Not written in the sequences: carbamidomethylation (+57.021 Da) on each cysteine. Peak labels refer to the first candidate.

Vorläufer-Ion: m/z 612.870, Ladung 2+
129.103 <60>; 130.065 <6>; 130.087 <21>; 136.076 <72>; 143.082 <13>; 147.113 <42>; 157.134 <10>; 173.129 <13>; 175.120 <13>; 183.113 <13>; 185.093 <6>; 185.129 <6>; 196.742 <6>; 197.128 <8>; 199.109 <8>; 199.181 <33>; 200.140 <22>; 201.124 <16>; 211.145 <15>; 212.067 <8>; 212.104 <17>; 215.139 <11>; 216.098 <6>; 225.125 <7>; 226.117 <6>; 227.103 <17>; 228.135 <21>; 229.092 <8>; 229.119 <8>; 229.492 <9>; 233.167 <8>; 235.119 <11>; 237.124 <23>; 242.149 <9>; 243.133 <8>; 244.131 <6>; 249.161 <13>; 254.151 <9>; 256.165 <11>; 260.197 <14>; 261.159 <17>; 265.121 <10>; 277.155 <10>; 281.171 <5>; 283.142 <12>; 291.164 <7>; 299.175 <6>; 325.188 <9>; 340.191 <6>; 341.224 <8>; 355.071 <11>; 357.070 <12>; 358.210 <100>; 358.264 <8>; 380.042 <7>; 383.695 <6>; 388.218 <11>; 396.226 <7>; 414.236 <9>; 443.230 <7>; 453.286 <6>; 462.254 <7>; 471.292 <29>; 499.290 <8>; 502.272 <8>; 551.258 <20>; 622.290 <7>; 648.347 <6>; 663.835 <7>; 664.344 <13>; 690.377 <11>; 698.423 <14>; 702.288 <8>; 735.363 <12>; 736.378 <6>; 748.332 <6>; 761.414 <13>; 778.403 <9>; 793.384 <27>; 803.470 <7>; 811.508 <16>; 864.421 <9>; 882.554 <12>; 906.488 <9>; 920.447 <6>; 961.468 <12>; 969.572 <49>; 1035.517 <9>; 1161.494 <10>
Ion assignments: 147.113 (y1 +K), 261.159 (y2 +N), 358.210 (y3 +P), 471.292 (y4 +L), 698.423 (y6 +NI), 811.508 (y7 +L), 882.554 (y8 +A), 969.572 (y9 +S), 143.082 (b2 +AA), 256.165 (b3 +I), 414.236 (b5 +SA), 129.103 (y1-H2O), 130.087 (y1-NH3), 244.131 (y2-NH3), 453.286 (y4-H2O), 325.188 (b4-H2O), 396.226 (b5-H2O), 299.175 (int. ALN)
Call: AAISALNILPNK
Reliability: 0.99
Modified residues: none; Molecular formula: C55H97N15O16; Calculated monoisotopic mass: 1223.7238 Da; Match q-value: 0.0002; Precursor neutral mass: 1223.725 Da; Order taken from the database: N7-I8

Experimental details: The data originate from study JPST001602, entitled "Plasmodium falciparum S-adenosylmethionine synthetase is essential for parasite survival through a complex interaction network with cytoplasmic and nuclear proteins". The sample: organism: Plasmodium falciparum; strain: NF54; extract: streptavidin pull-down of biotinylated proteins; method: nanoLC-MS/MS Orbitrap Exploris 480 DDA positive mode. Protein digestion was performed with trypsin. Fragmentation technique: HCD.